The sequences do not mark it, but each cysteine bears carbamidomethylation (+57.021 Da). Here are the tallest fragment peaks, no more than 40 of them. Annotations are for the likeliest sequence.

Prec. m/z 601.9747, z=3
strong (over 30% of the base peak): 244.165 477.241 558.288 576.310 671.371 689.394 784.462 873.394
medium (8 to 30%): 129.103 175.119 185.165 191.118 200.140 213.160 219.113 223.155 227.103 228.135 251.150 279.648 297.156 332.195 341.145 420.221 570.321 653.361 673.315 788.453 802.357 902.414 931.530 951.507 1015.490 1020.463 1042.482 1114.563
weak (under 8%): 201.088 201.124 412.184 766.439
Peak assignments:
y3	332.195
y5	558.288
y5^2+	279.648
y6	673.315
y7	802.357
y8	873.394
y9	1020.463
b5	570.321
b6	671.371
b7	784.462
b8	931.530
y1-H2O	129.103
y2-H2O	200.140
y2-NH3	201.124
b6-H2O	653.361
b7-H2O	766.439
FA-CO internal	191.118
AE internal	201.088
FA internal	219.113
PE internal	227.103
QV internal	228.135
PEN internal	341.145
PENA internal	412.184
Peptide: KQVVDTLFAEDPENAK (very high)
Elemental formula: C79H126N20O28; Share of listed intensity explained: 54%; From protein: Cupin type-1 domain-containing protein (BJF96_g6168, A0A2J8DTG0); Precursor neutral mass: 1802.902 Da; Residues whose order the peaks leave open: K1-D5, P12-E13, N14-K16

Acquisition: The biological material was derived from Verticillium dahliae JR2. Sample details: strain: JR2; material: mycelium; medium: simulated xylem medium; time: 2 days; extract: GFP pull-down eluate. Proteolysis was carried out with trypsin. MS instrument: Q Exactive HF. The peak lists were processed by MaxQuant, which moves fragments of known charge to their 1+ m/z.